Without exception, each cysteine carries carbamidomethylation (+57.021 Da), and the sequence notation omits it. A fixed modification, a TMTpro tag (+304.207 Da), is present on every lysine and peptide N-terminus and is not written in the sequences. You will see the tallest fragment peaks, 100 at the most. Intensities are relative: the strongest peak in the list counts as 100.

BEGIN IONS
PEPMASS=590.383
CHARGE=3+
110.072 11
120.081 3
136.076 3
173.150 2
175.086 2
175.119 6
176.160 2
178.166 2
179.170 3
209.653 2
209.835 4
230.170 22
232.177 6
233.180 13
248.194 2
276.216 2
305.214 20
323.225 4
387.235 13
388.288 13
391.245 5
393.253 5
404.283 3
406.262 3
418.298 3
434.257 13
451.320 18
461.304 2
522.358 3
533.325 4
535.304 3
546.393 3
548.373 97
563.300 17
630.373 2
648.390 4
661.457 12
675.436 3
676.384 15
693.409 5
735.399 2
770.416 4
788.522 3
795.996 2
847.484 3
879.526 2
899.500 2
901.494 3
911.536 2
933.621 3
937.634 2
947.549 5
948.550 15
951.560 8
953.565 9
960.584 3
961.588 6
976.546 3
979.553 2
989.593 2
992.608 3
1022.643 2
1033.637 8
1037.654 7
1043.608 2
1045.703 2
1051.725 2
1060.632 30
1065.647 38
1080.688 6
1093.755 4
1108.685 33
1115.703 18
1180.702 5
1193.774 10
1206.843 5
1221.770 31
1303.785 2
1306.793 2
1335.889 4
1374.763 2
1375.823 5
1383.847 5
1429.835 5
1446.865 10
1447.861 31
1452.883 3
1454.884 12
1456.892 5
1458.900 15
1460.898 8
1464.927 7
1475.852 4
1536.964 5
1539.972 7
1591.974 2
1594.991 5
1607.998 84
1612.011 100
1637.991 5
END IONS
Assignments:
tag ion	305.214
a1	406.262
b1	434.257
y1	451.320
a2	535.304
y2	548.373
b2	563.300
a3	648.390
y3	661.457
int EIK	675.436
b3	676.384
int EIKI	788.522
a4	1080.688
y4	1093.755
b4	1108.685
a5	1193.774
y5	1206.843
b5	1221.770
y6	1335.889
Peptide call: EEIKIPK (0.99)
Formula: C63[13C]21H144N12[15N]6O21; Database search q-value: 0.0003; Measured neutral mass: 1768.127 Da

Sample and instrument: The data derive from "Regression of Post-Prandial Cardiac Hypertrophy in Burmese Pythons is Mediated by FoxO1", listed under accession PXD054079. The analysed material came from Python bivittatus. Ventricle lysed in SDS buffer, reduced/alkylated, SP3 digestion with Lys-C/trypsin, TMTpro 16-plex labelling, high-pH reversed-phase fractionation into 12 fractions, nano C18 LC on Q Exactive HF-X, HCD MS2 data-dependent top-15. Experimental condition: material: heart ventricle tissue; mixed: pooled feeding timepoints (TMT multiplex). Enzyme used for proteolysis: trypsin. For these measurements the instrument was Q Exactive HF-X. Where isotope peaks gave a fragment's charge, it was converted to its singly charged m/z.